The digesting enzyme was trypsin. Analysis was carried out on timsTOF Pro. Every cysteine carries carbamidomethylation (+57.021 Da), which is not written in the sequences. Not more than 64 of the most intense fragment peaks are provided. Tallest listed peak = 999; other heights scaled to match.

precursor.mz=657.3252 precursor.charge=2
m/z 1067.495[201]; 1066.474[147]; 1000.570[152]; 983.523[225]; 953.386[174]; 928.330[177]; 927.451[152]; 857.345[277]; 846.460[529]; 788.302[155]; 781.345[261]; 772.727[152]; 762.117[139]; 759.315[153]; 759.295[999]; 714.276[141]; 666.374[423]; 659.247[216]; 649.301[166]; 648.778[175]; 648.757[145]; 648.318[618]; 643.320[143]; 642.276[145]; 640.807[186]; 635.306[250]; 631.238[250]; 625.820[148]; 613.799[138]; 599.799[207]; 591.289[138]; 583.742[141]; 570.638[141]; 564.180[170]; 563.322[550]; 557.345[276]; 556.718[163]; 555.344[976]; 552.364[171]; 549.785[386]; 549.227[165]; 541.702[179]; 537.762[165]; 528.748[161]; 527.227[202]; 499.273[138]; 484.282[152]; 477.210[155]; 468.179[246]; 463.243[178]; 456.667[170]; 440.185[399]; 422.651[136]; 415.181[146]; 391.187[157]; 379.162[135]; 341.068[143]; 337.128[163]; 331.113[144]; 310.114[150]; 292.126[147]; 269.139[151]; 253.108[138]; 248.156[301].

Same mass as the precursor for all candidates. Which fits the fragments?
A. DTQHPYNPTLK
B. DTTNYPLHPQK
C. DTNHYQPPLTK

C; DTNHYQPPLTK. Match counts for b and y ions: 1 for A, 0 for B and 9 for C.

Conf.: 0.99
Assignments: 555.34 y5, 648.32 precursor-H2O++, 846.46 y7, 666.37 y6-NH3, 440.19 a4, 248.16 y2, 631.24 b5, 468.18 b4, 983.52 y8, 599.80 y10++, 953.39 b8, 477.21 b8++, 759.32 b6, 1066.47 b9, 591.29 y10-NH3++